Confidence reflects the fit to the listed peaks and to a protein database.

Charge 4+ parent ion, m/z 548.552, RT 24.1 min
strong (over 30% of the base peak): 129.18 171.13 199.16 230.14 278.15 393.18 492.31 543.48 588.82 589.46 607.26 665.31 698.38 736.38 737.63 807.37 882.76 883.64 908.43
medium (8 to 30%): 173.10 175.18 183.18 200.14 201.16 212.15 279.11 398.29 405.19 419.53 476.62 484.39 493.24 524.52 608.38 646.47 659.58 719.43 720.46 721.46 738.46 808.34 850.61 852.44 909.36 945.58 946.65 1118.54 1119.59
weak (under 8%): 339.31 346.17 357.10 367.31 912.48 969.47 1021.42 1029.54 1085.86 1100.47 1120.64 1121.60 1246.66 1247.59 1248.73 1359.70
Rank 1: VVTKPGHIIKPITAEDVDCR
ID confidence: 99%
Other contenders: none found
Modifications: none | Formula: C96H163N27O29S | Monoisotopic mass: 2190.1831 Da | Protein match: U3 small nucleolar RNA-associated protein 14 homolog A (Utp14a, Q640M1) | Protein's organism: Mus musculus | Order taken from the database: P5-H7
Identified fragments: y2 at 278.15; a2 at 171.13; y16^2+ at 882.76; y18^3+ at 665.31; y5 at 607.26; y19^3+ at 698.38; y16^3+ at 588.82; y8 at 908.43; y6 at 736.38; b2 at 199.16; y4 at 492.31; y7 at 807.37; y3 at 393.18; b7 at 719.43; y10 at 1118.54; y5 iso1 at 608.38; y1 at 175.18; y10 iso1 at 1119.59; y8 iso1 at 909.36; y7 iso1 at 808.34; b7 iso1 at 720.46; b16^2+ at 850.61; y17^2+ at 946.65; b9 at 945.58; y10-H2O at 1100.47; y9 at 1021.42; y11 at 1246.66; y12 at 1359.70

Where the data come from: The biological material was derived from Mus musculus. Sample conditions: strain: TX1072 female embryonic stem cell line or derived clone; material: embryonic stem cell nuclear extract; extract: anti-FLAG immunoprecipitation, on-bead digest. Protease: trypsin. MS2 spectra: HCD, acquired on Orbitrap Fusion. Low-resolution MS/MS; allow 0.5 m/z on fragment masses.